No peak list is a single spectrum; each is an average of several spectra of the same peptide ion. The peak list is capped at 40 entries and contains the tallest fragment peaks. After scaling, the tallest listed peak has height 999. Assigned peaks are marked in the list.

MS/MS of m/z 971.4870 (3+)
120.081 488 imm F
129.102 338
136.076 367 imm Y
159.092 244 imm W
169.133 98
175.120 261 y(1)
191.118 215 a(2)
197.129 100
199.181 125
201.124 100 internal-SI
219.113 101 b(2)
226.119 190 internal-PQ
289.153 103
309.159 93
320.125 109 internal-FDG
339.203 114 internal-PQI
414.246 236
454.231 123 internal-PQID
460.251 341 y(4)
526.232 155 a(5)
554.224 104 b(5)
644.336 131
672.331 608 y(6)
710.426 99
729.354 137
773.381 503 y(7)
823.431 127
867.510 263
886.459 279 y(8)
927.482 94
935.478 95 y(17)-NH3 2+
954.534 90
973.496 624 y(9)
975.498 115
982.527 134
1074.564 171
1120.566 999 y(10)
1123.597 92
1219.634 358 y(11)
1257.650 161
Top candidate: AFDGYWGTKPQIDTLVFSITPDAS[Formyl]VR
Certainty: 0.90
Alternative assignments: n/a
Modified residues: formylation on S24; Chemical formula: C134H198N32O41; Monoisotopic mass: 2911.4392 Da; Share of listed intensity explained: 70%; Cleavages seen: 10 of 25; Protein match: Dipeptide-binding protein (dppA, P23847); Residues: 228-253

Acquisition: organism=Escherichia coli. Fragmentation = HCD.